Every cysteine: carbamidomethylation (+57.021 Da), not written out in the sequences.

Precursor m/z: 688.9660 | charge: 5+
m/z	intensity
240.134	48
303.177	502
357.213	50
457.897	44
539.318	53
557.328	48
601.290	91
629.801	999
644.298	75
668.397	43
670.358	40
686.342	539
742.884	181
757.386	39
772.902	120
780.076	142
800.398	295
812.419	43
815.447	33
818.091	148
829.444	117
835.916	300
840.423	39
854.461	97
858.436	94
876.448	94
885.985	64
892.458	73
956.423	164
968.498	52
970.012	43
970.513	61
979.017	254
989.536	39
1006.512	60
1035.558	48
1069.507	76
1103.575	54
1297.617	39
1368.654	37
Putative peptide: EKVTVMSTINPTKDLLADLIGCQRLPEDQR, probability 0.99
Modifications: only the fixed ones | Chemical formula: C146H250N42O49S2 | Mass error: +3.9 ppm | Share of listed intensity explained: 89% | Bonds covered: 17 of 29 | Stretches of unproven order: E1-V3, T4-V5, M6-T8, P11-K13, C22-R24, P26-D28, Q29-R30
Peaks accounted for:
  240.134 b2-H2O+
  303.177 y2+
  357.213 b3+
  457.897 y11+++
  539.318 b5-H2O+
  557.328 b5+
  601.290 y9++
  629.801 y10++
  644.298 y5+
  668.397 internal PTKDLL
  670.358 b6-H2O+
  686.342 y11++
  742.884 y12++
  757.386 y6+
  772.902 b14++
  780.076 y20+++
  800.398 y13++
  818.091 y21+++
  829.444 b15++
  835.916 y14++
  858.436 b8-H2O+
  876.448 b8+
  885.985 b16++
  892.458 y15++
  970.012 b18-H2O++
  970.513 b18-NH3++
  979.017 b18++
  989.536 b9+
  1006.512 y17++
  1035.558 b19++
  1103.575 b10+

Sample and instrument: Species sampled: Homo sapiens. Recorded for this sample: strain: HEK293T; material: cells. Enzymatic digestion was performed using trypsin. How were the ions fragmented? By HCD.